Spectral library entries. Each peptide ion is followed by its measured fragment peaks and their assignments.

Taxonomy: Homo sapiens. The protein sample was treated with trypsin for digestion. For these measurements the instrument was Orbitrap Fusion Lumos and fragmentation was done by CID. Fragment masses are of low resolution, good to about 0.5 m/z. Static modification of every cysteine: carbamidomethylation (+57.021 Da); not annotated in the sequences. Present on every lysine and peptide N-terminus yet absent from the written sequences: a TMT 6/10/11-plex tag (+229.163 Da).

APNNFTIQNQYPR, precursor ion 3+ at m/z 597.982
"272.2","29" "y2"
"373.2","10"
"376.3","9"
"387.3","21" "b5^2"
"424.3","8"
"428.9","22" "b6-H2O^2"
"435.3","28" "y3"
"437.7","29" "b6^2"
"438.6","8"
"459.8","17" "y7^2"
"476.6","8"
"485.4","100" "b7-H2O^2"
"494.4","9" "b7^2 or b3-H2O"
"510.4","14" "y8^2"
"512.2","7" "b3"
"517.3","6"
"520.4","6"
"524.4","8"
"530.2","7"
"549.3","7" "b8-H2O^2"
"556.7","7"
"558.3","6" "b8^2"
"559.1","7"
"563.2","10" "y4"
"565.9","32"
"570.1","9"
"575.7","11"
"577.5","11"
"580.2","14"
"583.5","10"
"586.3","45"
"587.1","15"
"588.7","23"
"589.4","23"
"592.1","50" "precursor-H2O^3"
"615.4","12" "b9^2"
"626.4","37" "b4"
"651.4","7"
"658.4","9"
"659.4","8"
"660.4","11"
"677.4","33" "y5"
"678.3","6" "y5+i"
"679.3","47" "b10^2"
"680.0","7"
"708.8","6"
"745.0","7"
"752.1","9" "b11-H2O^2"
"760.9","83" "b11^2"
"773.4","22" "b5"
"788.3","9"
"805.4","52" "y6"
"806.4","7" "y6+i"
"817.3","6"
"856.5","9" "b6-H2O"
"857.5","6" "b6-H2O+i"
"874.5","18" "b6"
"918.5","21" "y7"
"919.5","6" "y7+i"
"987.6","17" "b7"
"1002.6","8"
"1019.5","40" "y8"
"1020.6","6" "y8+i"
"1038.7","6"
Assignment confidence: 0.99

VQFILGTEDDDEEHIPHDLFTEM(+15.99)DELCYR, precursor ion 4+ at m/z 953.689
"477.3","16"
"631.5","26"
"642.4","26"
"717.5","29" "b4"
"733.8","32"
"774.3","32" "b18^3"
"812.0","42" "b19^3"
"826.6","14"
"830.6","28" "b5"
"851.9","17"
"855.2","31" "y6"
"861.1","28"
"866.2","43"
"882.9","19"
"888.8","46"
"895.4","16"
"897.2","14"
"913.2","35"
"914.1","44"
"915.1","19"
"922.1","48"
"924.1","28"
"928.7","19"
"931.6","31"
"932.7","26"
"933.7","31"
"936.1","43"
"937.8","50" "b22^3"
"938.8","19"
"939.6","19"
"942.4","29" "y22^3"
"944.9","19"
"974.6","14"
"986.2","16" "b15^2"
"1002.4","20" "y7"
"1011.6","14"
"1012.7","16"
"1017.8","16"
"1025.3","26"
"1032.5","14"
"1041.8","100"
"1042.7","15"
"1046.8","18" "y16^2"
"1068.2","24" "b25^3"
"1068.9","14"
"1074.4","23"
"1085.4","14"
"1091.2","16"
"1109.7","33"
"1129.7","16"
"1131.4","22" "y8"
"1141.1","18"
"1142.2","23"
"1167.4","24"
"1202.7","21"
"1218.7","14"
"1232.5","22" "y9"
"1233.4","15" "y9+i"
"1259.7","27"
"1316.4","22"
"1348.3","18" "y21^2"
"1351.5","18"
"1430.7","15"
"1462.8","18" "b11"
Assignment confidence: 0.99

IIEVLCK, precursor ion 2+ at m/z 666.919
"230.1","19"
"315.2","9" "a1"
"342.4","5"
"343.2","18" "b1"
"344.2","5"
"376.3","14" "y1"
"428.3","4" "a2"
"456.4","13" "b2"
"503.1","6"
"518.5","6"
"519.5","9"
"536.4","19" "y2"
"542.0","4"
"547.5","4"
"563.3","13"
"570.3","6"
"585.4","29" "b3"
"591.7","5"
"593.5","6"
"597.3","7"
"605.0","5"
"607.3","6"
"608.0","4"
"610.4","13"
"621.7","4"
"623.9","4"
"626.8","5"
"631.6","10"
"634.9","100"
"640.2","5"
"643.5","6"
"645.6","18"
"646.3","5"
"649.4","31" "y3"
"651.5","8"
"652.5","11"
"654.8","4"
"657.9","35" "precursor-H2O^2"
"684.5","20" "b4"
"686.1","7"
"703.9","4"
"748.4","26" "y4"
"751.5","5"
"761.0","5"
"769.5","5"
"770.4","4"
"776.4","5"
"797.6","21" "b5"
"818.4","47"
"831.4","7"
"856.1","7"
"874.1","6"
"877.5","35" "y5"
"914.6","6"
"957.4","7" "b6"
"975.5","6"
"980.6","5"
"990.6","49" "y6"
"991.5","5" "y6+i"
"1103.7","10"
"1174.7","20"
"1175.7","30"
"1176.7","14"
"1178.8","30"
Assignment confidence: 0.99

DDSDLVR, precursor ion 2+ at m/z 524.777
"175.2","13" "y1"
"230.2","2"
"257.2","2" "y2-NH3"
"345.2","6" "b1"
"352.2","2"
"363.2","1"
"376.3","2"
"387.3","73" "y3"
"388.3","3" "y3+i"
"397.2","1"
"438.9","1"
"460.2","31" "b2"
"499.8","1"
"502.1","2"
"502.9","3"
"503.7","3"
"507.0","1"
"509.7","3"
"515.8","13" "precursor-H2O^2"
"547.3","2" "b3"
"565.3","1"
"589.3","27" "y5"
"590.3","4" "y5+i"
"661.2","1"
"662.3","100" "b4"
"663.3","5" "b4+i"
"672.4","1"
"701.3","1"
"704.5","7" "y6"
"775.4","34" "b5"
"776.4","2" "b5+i"
"819.4","3"
"846.4","2"
"874.4","26" "b6"
"875.5","2" "b6+i"
"890.5","5"
"891.5","8"
"892.4","5"
"894.5","8"
Assignment confidence: 0.99